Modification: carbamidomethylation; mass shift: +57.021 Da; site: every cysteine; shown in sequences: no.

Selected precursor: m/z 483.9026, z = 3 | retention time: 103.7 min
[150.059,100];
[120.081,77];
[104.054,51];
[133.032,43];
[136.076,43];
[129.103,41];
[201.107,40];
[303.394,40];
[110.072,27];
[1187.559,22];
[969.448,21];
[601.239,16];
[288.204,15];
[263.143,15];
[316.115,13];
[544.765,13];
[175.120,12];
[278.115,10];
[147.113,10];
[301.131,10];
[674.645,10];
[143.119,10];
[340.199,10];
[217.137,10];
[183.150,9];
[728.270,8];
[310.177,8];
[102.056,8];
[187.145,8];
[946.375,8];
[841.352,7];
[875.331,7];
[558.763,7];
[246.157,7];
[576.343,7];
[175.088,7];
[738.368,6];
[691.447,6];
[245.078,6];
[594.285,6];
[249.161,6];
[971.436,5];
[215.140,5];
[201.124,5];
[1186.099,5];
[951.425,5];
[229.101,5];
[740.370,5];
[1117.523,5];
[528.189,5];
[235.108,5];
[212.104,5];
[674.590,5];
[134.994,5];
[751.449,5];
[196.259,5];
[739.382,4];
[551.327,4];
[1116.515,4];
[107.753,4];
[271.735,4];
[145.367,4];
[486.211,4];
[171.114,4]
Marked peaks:
- y1, 150.06
- y2, 263.14
- b9, 969.45
- b10, 1116.52
- b10^2, 558.76
- b11, 1187.56
- b11^2, 594.29
- immonium E, 102.06
- immonium M, 104.05
- immonium H, 110.07
- immonium F, 120.08
- b10 13C, 1117.52
Top hit: KLAEHSGMDFAIM (moderate, 75%)
Measured neutral mass: 1448.686 Da

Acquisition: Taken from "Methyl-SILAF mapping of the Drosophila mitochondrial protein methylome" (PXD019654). The sample under study is from Drosophila melanogaster. Digestion of the proteins employed trypsin. Fragment ions were generated by HCD.